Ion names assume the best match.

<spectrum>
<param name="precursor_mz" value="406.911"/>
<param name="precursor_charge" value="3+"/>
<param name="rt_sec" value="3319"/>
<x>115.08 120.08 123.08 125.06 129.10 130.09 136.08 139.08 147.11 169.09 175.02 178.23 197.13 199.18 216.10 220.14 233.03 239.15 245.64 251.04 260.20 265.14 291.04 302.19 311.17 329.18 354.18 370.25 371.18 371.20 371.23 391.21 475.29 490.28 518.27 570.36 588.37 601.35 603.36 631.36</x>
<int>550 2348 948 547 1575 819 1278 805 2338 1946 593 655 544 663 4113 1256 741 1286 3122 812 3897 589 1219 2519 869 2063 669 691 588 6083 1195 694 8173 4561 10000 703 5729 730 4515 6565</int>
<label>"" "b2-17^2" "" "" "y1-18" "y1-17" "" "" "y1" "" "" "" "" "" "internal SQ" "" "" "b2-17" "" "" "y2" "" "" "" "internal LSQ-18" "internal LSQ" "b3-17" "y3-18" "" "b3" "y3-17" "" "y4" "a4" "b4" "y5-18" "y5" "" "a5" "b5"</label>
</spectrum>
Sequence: VRDFLLSQLK (high, 99%)
Modifications: none; Calculated monoisotopic mass: 1217.7132 Da; Intensity explained: 77%; Cleavages seen: 6 of 9; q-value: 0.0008; Protein: 26S proteasome regulatory subunit RPN2, putative (PBANKA_1329700, A0A509ANM5); Protein positions: 657-666; Order taken from the database: V1-D3, S7-Q8

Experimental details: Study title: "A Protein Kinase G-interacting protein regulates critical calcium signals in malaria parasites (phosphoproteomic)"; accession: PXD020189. Organism: Plasmodium berghei ANKA. Recorded for this sample: strain: ANKA. Digestion was done with trypsin. Data acquired on Orbitrap Fusion Lumos.